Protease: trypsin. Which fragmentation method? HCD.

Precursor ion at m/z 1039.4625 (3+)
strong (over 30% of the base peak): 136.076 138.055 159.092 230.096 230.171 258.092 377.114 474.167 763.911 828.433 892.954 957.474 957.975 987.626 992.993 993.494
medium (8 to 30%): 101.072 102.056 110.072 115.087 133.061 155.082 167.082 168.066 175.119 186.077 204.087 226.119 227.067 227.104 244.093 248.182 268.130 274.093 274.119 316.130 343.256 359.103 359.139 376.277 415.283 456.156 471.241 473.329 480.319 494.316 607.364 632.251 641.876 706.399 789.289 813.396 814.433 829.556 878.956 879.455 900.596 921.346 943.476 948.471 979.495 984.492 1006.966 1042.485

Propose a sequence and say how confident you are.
{"(tmt)-IK(tmt)EASPES(ph)EDEEEALPC(cam)TDWEN": 0.99}

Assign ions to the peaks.
y1 133.061
y7 921.346
b1 343.256
b3 829.556
b3²⁺ 415.283
b4 900.596
b5 987.626
b5²⁺ 494.316
b7²⁺ 607.364
y2-H2O 244.093
b8-H3PO4²⁺ 641.876
b9-H3PO4²⁺ 706.399
b10-H3PO4²⁺ 763.911
b11-H3PO4²⁺ 828.433
b12-H3PO4²⁺ 892.954
b13-H3PO4²⁺ 957.474
b14-H3PO4²⁺ 992.993
int. C(cam)TD-H2O 359.103
int. PC(cam)T 359.139
int. C(cam)TD 377.114
int. PC(cam)TD 474.167
int. PC(cam)TDWE 789.289
imm E 102.056
imm W 159.092
intact tag 230.171
b13-H3PO4²⁺ 13C 957.975
b14-H3PO4²⁺ 13C 993.494

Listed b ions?
b1, b3, b4, b5 and b7.

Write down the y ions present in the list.
y1 and y7.

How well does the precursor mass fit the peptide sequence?
That is an error of +1.1 ppm, since the calculated m/z is 1039.4614.

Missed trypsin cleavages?
The sequence shows 1: after K2.